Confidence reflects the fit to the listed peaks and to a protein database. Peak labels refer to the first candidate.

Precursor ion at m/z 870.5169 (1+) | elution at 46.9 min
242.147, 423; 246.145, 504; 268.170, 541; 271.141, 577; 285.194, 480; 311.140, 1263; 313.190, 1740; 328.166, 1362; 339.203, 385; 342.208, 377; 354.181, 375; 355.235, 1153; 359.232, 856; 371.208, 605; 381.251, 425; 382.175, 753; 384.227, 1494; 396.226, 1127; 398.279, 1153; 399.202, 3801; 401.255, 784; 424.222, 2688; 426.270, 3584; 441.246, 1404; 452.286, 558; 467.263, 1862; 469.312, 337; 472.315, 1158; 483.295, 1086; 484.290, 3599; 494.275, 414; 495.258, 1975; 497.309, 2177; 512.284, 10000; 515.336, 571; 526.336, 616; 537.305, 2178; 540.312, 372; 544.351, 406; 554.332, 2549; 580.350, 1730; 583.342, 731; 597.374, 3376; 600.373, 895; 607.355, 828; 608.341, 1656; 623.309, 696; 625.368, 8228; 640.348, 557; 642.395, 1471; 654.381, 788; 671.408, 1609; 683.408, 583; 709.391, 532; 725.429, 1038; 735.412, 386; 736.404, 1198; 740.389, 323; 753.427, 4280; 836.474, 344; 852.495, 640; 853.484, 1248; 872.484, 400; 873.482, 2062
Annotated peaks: 246.145: y2+, 359.232: y3+, 472.315: y4+, 600.373: y6+, 671.408: y7+, 271.141: b3+, 328.166: b4+, 399.202: b5+, 512.284: b6+, 625.368: b7+, 753.427: b8+, 583.342: y6-NH3+, 654.381: y7-NH3+, 311.140: b4-NH3+, 382.175: b5-NH3+, 494.275: b6-H2O+, 495.258: b6-NH3+, 607.355: b7-H2O+, 608.341: b7-NH3+, 735.412: b8-H2O+, 736.404: b8-NH3+, 371.208: a5+, 484.290: a6+, 597.374: a7+, 725.429: a8+, 852.495: precursor-H2O+, 853.484: precursor-NH3+, 242.147: int. LQ, 313.190: int. AGAL, 355.235: int. LLQ, 426.270: int. ALLQ
ID: AQAGALLQV
Conf.: probable
Other possibilities: QAAQLLQV (outside chance)
Different peptides fit this precursor.
PTMs: none | Elemental formula: C38H67N11O12 | Precursor error: +14.4 ppm | Intensity explained: 65% | Backbone bonds with an ion: 7 of 8 | Protein match: Obscurin-like protein 1 (OBSL1, O75147) | Species: Homo sapiens

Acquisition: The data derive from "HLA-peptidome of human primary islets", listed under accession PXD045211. Sample organism: Homo sapiens. Sample details: material: pancreatic islets; clinical group: non-diabetic donor; treatment: none (untreated); extract: HLA class I-bound peptides (W6/32 immunoprecipitation). No protease digestion was performed before the peptides were measured. Mass spectrometer used: timsTOF SCP.